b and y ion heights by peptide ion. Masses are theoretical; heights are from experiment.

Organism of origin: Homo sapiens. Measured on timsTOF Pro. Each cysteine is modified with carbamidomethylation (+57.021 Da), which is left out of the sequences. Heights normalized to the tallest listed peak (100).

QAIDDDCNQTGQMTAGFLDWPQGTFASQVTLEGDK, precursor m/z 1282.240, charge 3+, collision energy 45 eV
pic 313.187 / 62 = b3
pic 448.204 / 49 = y4
pic 662.336 / 61 = y6
pic 761.404 / 34 = y7
pic 789.394 / 100 = y15++
pic 818.299 / 28 = b7
pic 882.434 / 81 = y16++
pic 976.495 / 56 = y9
pic 1047.532 / 51 = y10
pic 1060.400 / 24 = b9
pic 1070.023 / 45 = y19++
pic 1098.534 / 47 = y20++
pic 1134.053 / 49 = y21++
pic 1161.448 / 26 = b10
pic 1352.669 / 20 = y13
pic 1393.161 / 60 = y26++
pic 1577.781 / 22 = y15
pic 1578.616 / 30 = b14
pic 1649.653 / 60 = b15

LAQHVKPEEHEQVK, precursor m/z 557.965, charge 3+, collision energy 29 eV
pic 313.187 / 23 = b3
pic 374.240 / 38 = y3
pic 449.717 / 37 = y7++
pic 450.246 / 31 = b4
pic 498.243 / 100 = y8++
pic 503.282 / 38 = y4
pic 549.314 / 31 = b5
pic 562.291 / 8 = y9++
pic 611.825 / 41 = y10++
pic 640.341 / 18 = y5
pic 649.828 / 52 = b11++
pic 677.409 / 13 = b6
pic 680.354 / 46 = y11++
pic 713.857 / 53 = b12++
pic 744.384 / 37 = y12++
pic 763.392 / 30 = b13++
pic 769.384 / 31 = y6
pic 779.902 / 41 = y13++
pic 898.427 / 20 = y7
pic 903.505 / 22 = b8
pic 995.479 / 32 = y8
pic 1032.547 / 19 = b9
pic 1123.574 / 25 = y9
pic 1222.643 / 20 = y10

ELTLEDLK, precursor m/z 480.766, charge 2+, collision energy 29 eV
pic 260.197 / 37 = y2
pic 375.224 / 36 = y3
pic 457.266 / 40 = b4
pic 504.266 / 38 = y4
pic 617.350 / 37 = y5
pic 718.398 / 100 = y6
pic 831.482 / 23 = y7

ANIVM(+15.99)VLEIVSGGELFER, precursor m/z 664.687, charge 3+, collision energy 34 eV
pic 564.314 / 38 = y4
pic 644.344 / 59 = b6
pic 807.400 / 100 = y7
pic 886.470 / 44 = b8
pic 894.432 / 71 = y8
pic 993.500 / 21 = y9

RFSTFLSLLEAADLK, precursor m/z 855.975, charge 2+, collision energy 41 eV
pic 260.197 / 48 = y2
pic 375.224 / 14 = y3
pic 446.261 / 51 = y4
pic 517.298 / 62 = y5
pic 639.325 / 25 = b5
pic 646.341 / 39 = y6
pic 752.409 / 64 = b6
pic 839.441 / 27 = b7
pic 952.525 / 100 = b8
pic 959.541 / 37 = y9
pic 1065.609 / 22 = b9
pic 1194.652 / 21 = b10
pic 1265.689 / 5 = b11
pic 1336.726 / 26 = b12
pic 1451.753 / 22 = b13

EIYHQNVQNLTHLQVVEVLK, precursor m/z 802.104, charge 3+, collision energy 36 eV
pic 260.197 / 83 = y2
pic 359.265 / 51 = y3
pic 406.197 / 34 = b3
pic 532.827 / 51 = y9++
pic 543.256 / 61 = b4
pic 583.351 / 100 = y10++
pic 671.315 / 40 = b5
pic 686.445 / 18 = y6
pic 696.914 / 64 = y12++
pic 739.363 / 53 = b12++
pic 814.503 / 68 = y7
pic 859.934 / 66 = b14++
pic 884.426 / 33 = b7
pic 909.468 / 66 = b15++
pic 927.587 / 18 = y8
pic 931.528 / 60 = y16++
pic 1012.485 / 21 = b8
pic 1023.524 / 87 = b17++
pic 1064.646 / 32 = y9
pic 1073.058 / 31 = b18++
pic 1081.589 / 42 = y18++
pic 1165.694 / 24 = y10

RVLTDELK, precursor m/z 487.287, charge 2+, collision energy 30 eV
pic 260.197 / 60 = y2
pic 369.261 / 27 = b3
pic 389.239 / 14 = y3
pic 470.309 / 32 = b4
pic 504.266 / 18 = y4
pic 585.336 / 60 = b5
pic 605.314 / 15 = y5
pic 714.378 / 100 = b6
pic 718.398 / 17 = y6
pic 817.467 / 22 = y7
pic 827.462 / 5 = b7

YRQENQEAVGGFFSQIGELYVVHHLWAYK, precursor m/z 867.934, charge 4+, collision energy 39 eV
pic 310.176 / 46 = y2
pic 320.172 / 51 = b2
pic 381.213 / 40 = y3
pic 410.191 / 89 = b6++
pic 510.231 / 100 = b8++
pic 577.273 / 5 = b4
pic 616.786 / 66 = b11++
pic 691.316 / 52 = b5
pic 817.436 / 86 = y6
pic 819.374 / 55 = b6
pic 864.467 / 5 = y14++
pic 948.417 / 81 = b7
pic 972.012 / 42 = y16++
pic 1019.454 / 61 = b8
pic 1045.547 / 36 = y17++
pic 1053.563 / 62 = y8
pic 1118.522 / 40 = b9
pic 1119.081 / 40 = y18++
pic 1175.544 / 27 = b10
pic 1176.102 / 69 = y20++
pic 1232.565 / 19 = b11
pic 1326.646 / 45 = b23++
pic 1428.779 / 34 = y11

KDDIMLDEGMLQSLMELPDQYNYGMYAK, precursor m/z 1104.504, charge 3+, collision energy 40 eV
pic 472.240 / 56 = b4
pic 569.275 / 22 = y5
pic 603.281 / 57 = b5
pic 631.294 / 92 = b11++
pic 675.295 / 83 = y11++
pic 695.323 / 54 = b12++
pic 716.365 / 41 = b6
pic 731.837 / 61 = y12++
pic 732.339 / 60 = y6
pic 738.839 / 8 = b13++
pic 796.359 / 42 = y13++
pic 831.392 / 27 = b7
pic 846.381 / 49 = y7
pic 860.901 / 100 = b15++
pic 861.879 / 82 = y14++
pic 925.423 / 49 = b16++
pic 960.434 / 28 = b8
pic 981.965 / 67 = b17++
pic 1009.445 / 27 = y8
pic 1017.456 / 44 = b9
pic 1030.491 / 41 = b18++
pic 1082.508 / 34 = y18++
pic 1137.503 / 59 = y9
pic 1148.496 / 36 = b10
pic 1152.034 / 56 = b20++
pic 1176.539 / 62 = y20++
pic 1233.566 / 41 = b21++
pic 1252.530 / 32 = y10
pic 1261.580 / 33 = b11
pic 1349.583 / 61 = y11
pic 1372.119 / 47 = b23++
pic 1400.629 / 71 = b24++
pic 1462.667 / 27 = y12
pic 1466.150 / 42 = b25++

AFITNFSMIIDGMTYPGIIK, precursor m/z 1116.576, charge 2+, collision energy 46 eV
pic 433.245 / 100 = b4
pic 527.355 / 54 = y5
pic 694.356 / 96 = b6
pic 781.388 / 72 = b7
pic 912.428 / 50 = b8
pic 1094.555 / 94 = y10
pic 1207.639 / 88 = y11

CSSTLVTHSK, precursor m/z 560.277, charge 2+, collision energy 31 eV
pic 371.204 / 32 = y3
pic 472.251 / 47 = y4
pic 571.320 / 54 = y5
pic 684.404 / 100 = y6
pic 785.452 / 36 = y7
pic 872.484 / 40 = y8

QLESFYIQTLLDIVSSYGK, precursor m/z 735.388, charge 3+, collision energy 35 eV
pic 454.230 / 100 = y4
pic 541.262 / 92 = y5
pic 640.330 / 88 = y6
pic 753.414 / 43 = y7
pic 768.356 / 61 = b6
pic 868.441 / 77 = y8
pic 881.440 / 70 = b7
pic 981.525 / 60 = y9
pic 1094.609 / 58 = y10
pic 1323.715 / 27 = y12